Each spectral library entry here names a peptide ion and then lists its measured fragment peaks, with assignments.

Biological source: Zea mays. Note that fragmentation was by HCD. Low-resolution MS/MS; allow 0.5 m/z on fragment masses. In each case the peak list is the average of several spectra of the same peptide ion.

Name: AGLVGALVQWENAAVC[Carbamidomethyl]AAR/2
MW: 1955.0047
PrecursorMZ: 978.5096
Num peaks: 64
129.49 219
136.00 198
159.04 153 immonium W
169.15 162
175.17 243 y1+
183.17 165
185.19 157
197.17 238
212.22 154
228.16 180 y2-H2O+
242.17 437 b3+
284.19 159
296.22 169
300.20 157 y3-NH3+
301.33 424
311.26 178
313.25 196 a4+
318.23 158
341.28 285 b4+
342.31 169
367.34 154
370.25 253 a5+
398.27 190 b5+
409.33 145
412.45 140
424.34 205
441.41 238 a6+
469.35 409 b6+
477.31 310 y4+
480.37 142
483.40 178
511.46 138
537.37 153
554.46 228 a7+
564.45 153 b7-H2O+
576.47 221 y5+
582.41 327 b7+
593.49 164
647.53 270 y6+
681.65 162 b8+
718.50 223 y7+
832.52 414 y8+
833.53 198 y8+ iso1
890.93 552
891.86 178
961.51 572 y9+
962.58 229 y9+ iso1
1147.64 975 y10+
1148.59 519 y10+ iso1
1185.65 227
1186.68 152
1257.64 266 y11-H2O+
1258.68 394 y11-NH3+
1259.72 232 y11-NH3+ iso1
1275.69 999 y11+
1276.68 707 y11+ iso1
1277.64 203
1374.79 802 y12+
1375.76 621 y12+ iso1
1376.74 156
1487.85 279 y13+
1488.84 323 y13+ iso1
1615.92 342 y15+
1616.87 223 y15+ iso1
How sure: 0.99

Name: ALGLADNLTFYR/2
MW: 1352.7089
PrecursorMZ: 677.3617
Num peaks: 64
129.52 84
136.02 108 immonium Y
143.14 251
147.21 48
157.15 642 a2+ or y1-H2O+
158.13 62
159.13 73
171.16 160
175.16 203 y1+
183.20 71
185.14 365 b2+
187.13 51
197.21 55
201.16 52
211.24 84
225.23 52 b3-NH3+
228.19 55
230.09 45
242.21 579 b3+
243.10 83
253.24 47
270.21 49
284.23 51
285.24 45
300.22 44
310.25 55
313.24 84
321.22 55 y2-NH3+
327.28 175 a4+
338.27 106 y2+
355.28 46 b4+
359.30 43
414.26 44
426.34 50 b5+
468.28 55 y3-NH3+
485.33 154 y3+
542.63 49
567.61 53
575.40 53
586.41 373 y4+
587.45 88 y4+ iso1
646.68 47
699.48 163 y5+
700.58 89 y5+ iso1
776.55 55
796.52 49 y6-NH3+
813.54 474 y6+
814.51 141 y6+ iso1
815.49 56
872.61 44
914.63 94
928.59 560 y7+
929.55 189 y7+ iso1
936.56 72
982.58 54 y8-NH3+
999.57 999 y8+
1000.56 371 y8+ iso1
1013.69 88
1083.58 68
1084.58 48
1112.67 141 y9+
1113.72 55 y9+ iso1
1169.65 666 y10+
1170.68 232 y10+ iso1
How sure: 0.99